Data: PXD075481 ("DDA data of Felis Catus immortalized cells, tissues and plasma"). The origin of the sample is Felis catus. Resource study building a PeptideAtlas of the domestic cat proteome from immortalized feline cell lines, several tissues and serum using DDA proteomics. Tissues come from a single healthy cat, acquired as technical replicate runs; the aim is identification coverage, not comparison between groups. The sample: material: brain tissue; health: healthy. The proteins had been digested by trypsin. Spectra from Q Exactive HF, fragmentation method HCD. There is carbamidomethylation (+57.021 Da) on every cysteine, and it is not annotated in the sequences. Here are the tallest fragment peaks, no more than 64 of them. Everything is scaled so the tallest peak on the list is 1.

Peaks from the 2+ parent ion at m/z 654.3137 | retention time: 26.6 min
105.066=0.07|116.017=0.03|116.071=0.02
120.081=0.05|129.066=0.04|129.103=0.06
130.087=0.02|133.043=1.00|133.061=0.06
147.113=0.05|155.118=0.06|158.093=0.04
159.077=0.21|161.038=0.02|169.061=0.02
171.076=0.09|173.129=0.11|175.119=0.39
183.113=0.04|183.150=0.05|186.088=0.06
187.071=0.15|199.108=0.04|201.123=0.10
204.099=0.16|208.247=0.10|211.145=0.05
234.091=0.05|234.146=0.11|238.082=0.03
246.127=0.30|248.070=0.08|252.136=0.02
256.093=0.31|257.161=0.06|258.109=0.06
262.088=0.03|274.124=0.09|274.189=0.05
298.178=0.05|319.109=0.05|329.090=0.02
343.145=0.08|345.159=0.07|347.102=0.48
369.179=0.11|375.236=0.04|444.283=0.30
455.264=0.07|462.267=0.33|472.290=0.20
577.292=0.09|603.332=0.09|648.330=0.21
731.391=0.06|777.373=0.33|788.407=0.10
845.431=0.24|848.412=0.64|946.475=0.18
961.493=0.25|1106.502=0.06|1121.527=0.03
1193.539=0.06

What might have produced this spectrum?
1. DACLAEADSTVR, 90%

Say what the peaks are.
imm C(cam) = 133.04; y8 = 848.41; b3 = 347.10; y1 = 175.12; y4 = 462.27; y7 = 777.37; internal CL-CO = 246.13; y9 = 961.49; y6 = 648.33; a2 = 159.08; b2 = 187.07; internal CL = 274.12; y5 = 577.29; internal ACL = 345.16; y2-NH3 = 257.16; a3 = 319.11; y2 = 274.19; y1-NH3 = 158.09; y3 = 375.24; y10 = 1121.53; b2-H2O = 169.06; b3-H2O = 329.09
Likely co-fragmented peptide: ISCTGGQMPTVR (2+), giving b2 = 201.12; y4 = 472.29; y5 = 603.33; y6 = 731.39; y7 = 788.41; y8 = 845.43; y9 = 946.48; y10 = 1106.50; y11 = 1193.54